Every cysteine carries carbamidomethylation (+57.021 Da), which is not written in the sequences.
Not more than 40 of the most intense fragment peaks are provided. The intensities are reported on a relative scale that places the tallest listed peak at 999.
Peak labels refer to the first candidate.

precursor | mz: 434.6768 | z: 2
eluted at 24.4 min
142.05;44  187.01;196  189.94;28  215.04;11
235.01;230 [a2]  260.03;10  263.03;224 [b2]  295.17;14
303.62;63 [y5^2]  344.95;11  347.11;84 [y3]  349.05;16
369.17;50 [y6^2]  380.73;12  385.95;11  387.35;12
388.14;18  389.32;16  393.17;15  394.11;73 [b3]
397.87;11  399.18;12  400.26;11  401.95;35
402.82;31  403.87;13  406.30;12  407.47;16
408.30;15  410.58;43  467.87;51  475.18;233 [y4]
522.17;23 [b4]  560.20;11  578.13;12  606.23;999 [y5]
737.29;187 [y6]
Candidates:
1. MMMQS[Formyl]GR, probability 0.80
Precursor neutral mass: 867.339 Da

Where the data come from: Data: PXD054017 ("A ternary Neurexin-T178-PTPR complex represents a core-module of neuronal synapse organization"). Species in the dataset: Mus musculus and Rattus norvegicus. enzyme=trypsin. Low-resolution MS/MS; allow 0.5 m/z on fragment masses.